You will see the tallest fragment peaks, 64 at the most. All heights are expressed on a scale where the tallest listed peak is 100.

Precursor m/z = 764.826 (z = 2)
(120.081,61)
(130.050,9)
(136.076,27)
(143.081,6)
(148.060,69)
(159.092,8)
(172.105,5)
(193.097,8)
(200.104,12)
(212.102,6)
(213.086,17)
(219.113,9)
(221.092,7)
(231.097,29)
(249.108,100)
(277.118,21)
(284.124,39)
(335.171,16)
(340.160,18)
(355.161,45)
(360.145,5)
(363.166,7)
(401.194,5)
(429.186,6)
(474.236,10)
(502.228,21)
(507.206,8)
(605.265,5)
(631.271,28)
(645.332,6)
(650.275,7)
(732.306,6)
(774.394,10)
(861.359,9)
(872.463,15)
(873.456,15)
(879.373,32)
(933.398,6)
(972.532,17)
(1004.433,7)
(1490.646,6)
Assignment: AAGYESAPGEAFETE
Probability: 99%
Close rivals: n/a
Mods: none
Monoisotopic mass: 1527.6365 Da
Matched intensity: 79%
Bond coverage: 8 of 14
From protein: HD family metal-dependent phosphohydrolase (CCNA_03892, A0A0H3ICY6)
Residues: 200-214
Organism: Caulobacter vibrioides
Measured neutral mass: 1527.637 Da
Residues the ladder does not order: E5-A7, P8-E10, F12-E13
Fragment assignments:
(120.081,61) (imm(F))
(130.050,9) (y1-H2O)
(136.076,27) (imm(Y))
(143.081,6) (b2)
(148.060,69) (y1)
(159.092,8) (?)
(172.105,5) (a3)
(193.097,8) (GY-CO internal)
(200.104,12) (b3)
(212.102,6) (?)
(213.086,17) (?)
(219.113,9) (AF internal)
(221.092,7) (GY internal)
(231.097,29) (y2-H2O)
(249.108,100) (y2)
(277.118,21) (FE internal)
(284.124,39) (PGE internal)
(335.171,16) (a4)
(340.160,18) (?)
(355.161,45) (APGE internal)
(360.145,5) (?)
(363.166,7) (b4)
(401.194,5) (?)
(429.186,6) (?)
(474.236,10) (?)
(502.228,21) (PGEAF internal)
(507.206,8) (y4-H2O)
(605.265,5) (?)
(631.271,28) (PGEAFE internal)
(645.332,6) (?)
(650.275,7) (b7)
(732.306,6) (?)
(774.394,10) (?)
(861.359,9) (y8-H2O)
(872.463,15) (?)
(873.456,15) (?)
(879.373,32) (y8)
(933.398,6) (b10)
(972.532,17) (?)
(1004.433,7) (b11)
(1490.646,6) (?)

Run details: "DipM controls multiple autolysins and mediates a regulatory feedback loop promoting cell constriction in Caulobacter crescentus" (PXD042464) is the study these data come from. Material from Caulobacter vibrioides was analysed. The sample was digested using trypsin. Instrument: Q Exactive Plus; fragmentation: HCD.